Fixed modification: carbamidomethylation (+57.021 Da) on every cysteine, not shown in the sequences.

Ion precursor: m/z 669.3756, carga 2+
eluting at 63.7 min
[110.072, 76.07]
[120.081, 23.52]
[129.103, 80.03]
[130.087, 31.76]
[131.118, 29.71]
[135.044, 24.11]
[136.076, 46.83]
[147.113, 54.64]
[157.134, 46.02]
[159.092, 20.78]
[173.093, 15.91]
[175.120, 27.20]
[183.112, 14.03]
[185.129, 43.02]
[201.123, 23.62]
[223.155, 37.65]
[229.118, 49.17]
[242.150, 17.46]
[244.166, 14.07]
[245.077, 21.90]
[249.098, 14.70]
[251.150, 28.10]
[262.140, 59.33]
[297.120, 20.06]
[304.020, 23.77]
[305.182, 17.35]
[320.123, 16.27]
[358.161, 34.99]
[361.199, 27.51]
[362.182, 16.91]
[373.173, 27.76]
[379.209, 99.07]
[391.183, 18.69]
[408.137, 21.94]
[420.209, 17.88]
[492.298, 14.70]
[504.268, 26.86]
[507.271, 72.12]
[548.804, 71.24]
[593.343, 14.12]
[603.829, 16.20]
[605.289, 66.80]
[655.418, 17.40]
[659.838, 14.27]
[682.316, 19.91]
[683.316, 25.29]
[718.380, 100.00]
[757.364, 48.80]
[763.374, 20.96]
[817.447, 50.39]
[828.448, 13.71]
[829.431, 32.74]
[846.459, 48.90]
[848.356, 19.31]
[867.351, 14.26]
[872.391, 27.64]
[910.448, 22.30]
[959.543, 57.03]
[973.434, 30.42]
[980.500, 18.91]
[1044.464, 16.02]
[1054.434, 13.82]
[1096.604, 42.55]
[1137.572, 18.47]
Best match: LQHIQTLLEDK (very high, 99%)
Mods: none
Elemental formula: C59H100N16O19
Calculated mass: 1336.7351 Da
Precursor mass error: +1.2 ppm
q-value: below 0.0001
Protein match: Ribosomal silencing factor RsfS (rsfS, A0AAI8MLE9)
Species: Helicobacter cinaedi
Order not shown by the fragments: L1-Q2, Q5-T6
Annotated peaks:
b3 379.209
y1-H2O 129.103
imm(H) 110.072
internal QHIQ 507.271
y9^2 548.804
y2 262.140
y8 959.543
y1 147.113
y7 846.459
y9 1096.604
internal LED 358.161
y7-NH3 829.431
y1-NH3 130.087
y3-H2O 373.173
b6^2 361.199
y4 504.268
y3 391.183
b2 242.150
b3-NH3 362.182
y10-H2O^2 603.829
b4 492.298
y7-H2O 828.448

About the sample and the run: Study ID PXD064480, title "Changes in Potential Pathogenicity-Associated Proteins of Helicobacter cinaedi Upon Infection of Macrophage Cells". Source species: Helicobacter cinaedi CCUG 18818 = ATCC BAA-847. The sample: strain: ATCC BAA-847. Digested with trypsin. Recorded on Q Exactive HF.